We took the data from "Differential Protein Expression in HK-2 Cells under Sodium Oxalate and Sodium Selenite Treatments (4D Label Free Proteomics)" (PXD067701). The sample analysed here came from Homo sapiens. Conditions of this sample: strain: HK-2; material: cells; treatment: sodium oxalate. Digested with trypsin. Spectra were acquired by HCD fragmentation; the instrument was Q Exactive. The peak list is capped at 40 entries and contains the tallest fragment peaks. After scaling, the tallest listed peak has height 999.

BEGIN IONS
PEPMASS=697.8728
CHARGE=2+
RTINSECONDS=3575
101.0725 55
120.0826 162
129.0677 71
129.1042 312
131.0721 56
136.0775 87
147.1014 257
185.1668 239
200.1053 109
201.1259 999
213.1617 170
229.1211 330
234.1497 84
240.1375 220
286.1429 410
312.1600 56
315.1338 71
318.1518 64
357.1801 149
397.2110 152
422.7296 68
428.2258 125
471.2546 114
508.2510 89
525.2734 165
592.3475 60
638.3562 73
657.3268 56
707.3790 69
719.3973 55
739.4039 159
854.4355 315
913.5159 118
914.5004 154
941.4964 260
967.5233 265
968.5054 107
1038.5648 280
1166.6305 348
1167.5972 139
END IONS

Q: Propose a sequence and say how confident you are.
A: DIGAALDTIQYSK - 0.99

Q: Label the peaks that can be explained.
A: 201.1259: a2; 286.1429: b3; 1166.6305: y11; 229.1211: b2; 854.4355: y7; 129.1042: y1-H2O; 1038.5648: y9; 967.5233: y8; 525.2734: y4; 739.4039: y6; 397.2110: y3; 357.1801: b4; 428.2258: b5; 200.1053: internal GAA; 508.2510: y4-NH3; 136.0775: imm Y; 234.1497: y2; 638.3562: y5; 129.0677: internal GA; 101.0725: imm Q

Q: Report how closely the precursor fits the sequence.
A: The mass error is +15.9 ppm, as the calculated m/z is 697.8617.

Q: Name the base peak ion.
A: m/z 201.1259: a2, the first 2 residues (DI), charge 1+, minus CO.

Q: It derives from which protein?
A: Sequestosome-1 (SQSTM1, Q13501), residues 423 to 435.